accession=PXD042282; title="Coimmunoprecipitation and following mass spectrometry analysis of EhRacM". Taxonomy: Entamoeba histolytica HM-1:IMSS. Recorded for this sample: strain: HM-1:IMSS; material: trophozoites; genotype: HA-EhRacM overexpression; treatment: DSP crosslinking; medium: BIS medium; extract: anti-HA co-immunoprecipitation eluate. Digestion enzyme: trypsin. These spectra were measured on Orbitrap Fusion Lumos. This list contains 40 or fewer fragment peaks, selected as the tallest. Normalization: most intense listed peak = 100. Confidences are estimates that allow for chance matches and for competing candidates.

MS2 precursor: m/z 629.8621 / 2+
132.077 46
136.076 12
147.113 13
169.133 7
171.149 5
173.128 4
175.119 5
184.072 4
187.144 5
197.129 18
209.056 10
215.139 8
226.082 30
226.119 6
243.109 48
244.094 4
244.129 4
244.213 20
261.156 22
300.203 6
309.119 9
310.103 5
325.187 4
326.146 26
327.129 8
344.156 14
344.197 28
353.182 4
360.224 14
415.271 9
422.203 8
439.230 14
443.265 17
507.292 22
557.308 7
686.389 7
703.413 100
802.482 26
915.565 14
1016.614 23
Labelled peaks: 147.113 y1 +K, 261.156 y2 +N, 360.224 y3 +V, 507.292 y4 +F, 703.413 y6 +PV, 802.482 y7 +V, 915.565 y8 +L, 1016.614 y9 +T, 243.109 b2 +NQ, 344.156 b3 +T, 244.129 y2-NH3, 686.389 y6-NH3, 226.082 b2-NH3, 326.146 b3-H2O, 327.129 b3-NH3, 439.230 b4-H2O, 169.133 int(VP-CO), 187.144 int(TL-CO), 197.129 int(VP), 215.139 int(TL), 344.197 int(PVF), 443.265 int(VPVF), 557.308 int(PVFVN)
Hits:
#1 NQTLVPVFVNK: high, 99%
Modifications: none | Molecular formula: C58H95N15O16 | Calculated mass: 1257.7081 Da | Explained intensity: 75% | Protein's organism: Entamoeba histolytica